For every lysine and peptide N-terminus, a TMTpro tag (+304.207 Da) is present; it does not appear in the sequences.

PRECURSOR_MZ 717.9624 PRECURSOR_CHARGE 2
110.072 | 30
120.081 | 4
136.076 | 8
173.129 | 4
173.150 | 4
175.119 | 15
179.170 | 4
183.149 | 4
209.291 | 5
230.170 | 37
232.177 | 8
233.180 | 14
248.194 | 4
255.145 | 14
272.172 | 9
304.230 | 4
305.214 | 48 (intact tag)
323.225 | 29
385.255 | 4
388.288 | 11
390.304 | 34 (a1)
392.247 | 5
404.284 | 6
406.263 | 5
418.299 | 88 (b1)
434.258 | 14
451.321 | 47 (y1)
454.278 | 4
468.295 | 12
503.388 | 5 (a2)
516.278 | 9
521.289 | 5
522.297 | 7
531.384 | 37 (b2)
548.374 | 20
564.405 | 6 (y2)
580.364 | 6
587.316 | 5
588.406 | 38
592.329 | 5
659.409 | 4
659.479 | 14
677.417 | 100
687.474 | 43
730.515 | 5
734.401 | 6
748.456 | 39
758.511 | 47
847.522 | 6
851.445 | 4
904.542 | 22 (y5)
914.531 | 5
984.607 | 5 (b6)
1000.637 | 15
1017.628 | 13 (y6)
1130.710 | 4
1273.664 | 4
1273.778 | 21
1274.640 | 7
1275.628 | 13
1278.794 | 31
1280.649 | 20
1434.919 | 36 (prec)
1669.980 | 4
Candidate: ILNEPLK 0.40 / ILINEPK 0.10 / LLLENPK 0.05

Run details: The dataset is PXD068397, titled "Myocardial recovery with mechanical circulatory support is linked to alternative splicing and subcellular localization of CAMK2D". The sample was sourced from Homo sapiens. The enzyme used for digestion was trypsin. The mass spectrometer was Q Exactive HF-X. The software merged each recognised isotope cluster into one peak at charge 1.